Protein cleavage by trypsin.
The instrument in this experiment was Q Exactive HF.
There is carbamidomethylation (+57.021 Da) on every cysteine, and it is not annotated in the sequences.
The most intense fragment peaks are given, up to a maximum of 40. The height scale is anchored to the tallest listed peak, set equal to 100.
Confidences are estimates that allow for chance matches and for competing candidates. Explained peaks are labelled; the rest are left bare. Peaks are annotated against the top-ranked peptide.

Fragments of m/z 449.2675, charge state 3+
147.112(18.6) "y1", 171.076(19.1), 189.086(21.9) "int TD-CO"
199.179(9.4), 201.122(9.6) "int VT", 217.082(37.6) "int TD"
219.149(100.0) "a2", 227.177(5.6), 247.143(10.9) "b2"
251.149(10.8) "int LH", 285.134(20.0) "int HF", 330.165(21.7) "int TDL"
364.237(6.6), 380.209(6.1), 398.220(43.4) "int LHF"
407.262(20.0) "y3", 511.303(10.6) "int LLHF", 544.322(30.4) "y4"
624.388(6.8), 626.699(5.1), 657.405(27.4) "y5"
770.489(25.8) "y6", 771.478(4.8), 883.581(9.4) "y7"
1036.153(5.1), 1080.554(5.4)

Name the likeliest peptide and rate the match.
1) FVTDLLLHFIK (confident, 99%)

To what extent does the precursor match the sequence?
Calc. m/z 449.2675, error +0.1 ppm.

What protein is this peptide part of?
PH-interacting protein (PHIP, Q8WWQ0), residues 1251 to 1261.

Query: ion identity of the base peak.
m/z 219.149 is labelled a2, which refers to the first 2 residues (FV), charge 1+, minus CO.

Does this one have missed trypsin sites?
None were missed.